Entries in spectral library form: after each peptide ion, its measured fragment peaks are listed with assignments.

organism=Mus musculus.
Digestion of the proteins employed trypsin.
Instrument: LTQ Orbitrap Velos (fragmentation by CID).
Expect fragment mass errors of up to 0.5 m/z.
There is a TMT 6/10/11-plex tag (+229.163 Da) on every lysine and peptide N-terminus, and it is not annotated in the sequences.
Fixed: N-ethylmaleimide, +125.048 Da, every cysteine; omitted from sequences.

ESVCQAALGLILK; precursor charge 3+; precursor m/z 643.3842
<259.08, 2>,
<370.14, 2>,
<372.17, 3>,
<376.29, 34> = y1,
<377.21, 3> = y1 M+1,
<385.18, 4>,
<388.10, 5>,
<471.30, 3> = y2-H2O,
<473.27, 2>,
<486.67, 2>,
<489.37, 29> = y2,
<490.41, 4> = y2 M+1,
<501.21, 14>,
<514.26, 8>,
<522.38, 6> = b7++,
<528.40, 2>,
<543.38, 5>,
<544.36, 22>,
<578.80, 6>,
<579.58, 2>,
<584.43, 2>,
<602.44, 8> = y3,
<603.44, 2> = y3 M+1,
<607.37, 23> = b9++,
<608.28, 2>,
<615.37, 6>,
<625.32, 3>,
<626.25, 4>,
<627.43, 1>,
<663.34, 2>,
<663.98, 37> = b10++,
<665.22, 2>,
<715.52, 2>,
<719.74, 2>,
<720.58, 100> = b11++,
<772.52, 3> = y5,
<776.33, 2>,
<777.05, 83> = b12++,
<778.11, 6>,
<1043.44, 2>
Reliability: 99%

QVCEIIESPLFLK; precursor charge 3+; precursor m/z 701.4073
<376.24, 51> = y1,
<377.25, 12> = y1 M+1,
<423.94, 38> = y5++,
<467.31, 10> = y6++,
<489.37, 52> = y2,
<490.31, 12> = y2 M+1,
<520.73, 16> = b6++,
<521.34, 17>,
<585.41, 24> = b7++,
<586.02, 15>,
<619.62, 9>,
<620.37, 13>,
<629.14, 40> = b8++,
<636.37, 39> = y3,
<637.38, 16> = y3 M+1,
<652.02, 9>,
<668.60, 25>,
<677.49, 14> = b9++,
<689.82, 9>,
<731.65, 10>,
<734.18, 53> = b10++,
<790.40, 12>,
<798.85, 13>,
<807.67, 100> = b11++,
<808.36, 24>,
<846.56, 35> = y5,
<847.49, 23> = y5 M+1,
<864.22, 91> = b12++,
<864.92, 15>,
<896.18, 14>,
<927.46, 22> = b5,
<928.49, 15> = b5 M+1,
<933.53, 9> = y6,
<952.75, 15>,
<1040.46, 12> = b6,
<1041.46, 12>,
<1169.58, 12> = b7,
<1170.50, 11>,
<1256.58, 19> = b8,
<1257.54, 21>
Reliability: 99%

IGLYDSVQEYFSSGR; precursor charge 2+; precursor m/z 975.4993
<343.35, 6> = b1,
<400.35, 6> = b2,
<513.41, 15> = b3,
<676.49, 11> = b4,
<716.35, 17> = y6,
<758.50, 6>,
<791.44, 74> = b5,
<792.42, 16> = b5 M+1,
<818.55, 9>,
<878.53, 10> = b6,
<881.62, 6>,
<945.62, 6>,
<954.57, 6>,
<955.55, 9>,
<956.45, 7>,
<959.61, 10> = b7-H2O,
<960.57, 9>,
<961.67, 6>,
<966.61, 19> = p-H2O++,
<967.46, 8>,
<1072.43, 6> = y9,
<1105.52, 11> = b8,
<1142.33, 8>,
<1159.45, 100> = y10,
<1160.51, 20> = y10 M+1,
<1161.53, 9>,
<1234.58, 19> = b9,
<1274.47, 20> = y11,
<1397.66, 11> = b10,
<1437.51, 20> = y12,
<1438.39, 7> = y12 M+1,
<1544.70, 9> = b11,
<1550.56, 7> = y13,
<1607.64, 27> = y14,
<1608.52, 13> = y14 M+1,
<1609.63, 6>,
<1792.84, 9>,
<1793.84, 10>,
<1794.81, 16>,
<1795.75, 12>
Reliability: 99%

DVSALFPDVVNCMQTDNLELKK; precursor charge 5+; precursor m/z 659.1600
<358.32, 3>,
<367.34, 3>,
<376.26, 4> = y1,
<423.78, 5>,
<431.89, 9> = b6++,
<488.45, 17> = y4++,
<515.02, 3>,
<544.94, 4>,
<548.11, 7>,
<587.38, 4>,
<599.66, 6>,
<601.76, 5>,
<602.40, 12> = b4,
<604.13, 33>,
<608.57, 13>,
<636.94, 5>,
<640.87, 4>,
<645.25, 3>,
<674.29, 2>,
<701.33, 2>,
<707.23, 7>,
<710.06, 10> = y8++,
<715.44, 23> = b5,
<716.40, 7> = b5 M+1,
<728.50, 6>,
<730.23, 3>,
<771.89, 3>,
<772.96, 4>,
<774.04, 8> = y9++,
<778.80, 3>,
<805.01, 18>,
<805.89, 5>,
<808.47, 3>,
<811.05, 100> = y16+++,
<812.22, 5>,
<821.53, 5>,
<859.95, 6>,
<862.45, 20> = b6,
<863.43, 9> = b6 M+1,
<903.03, 3>
Reliability: 99%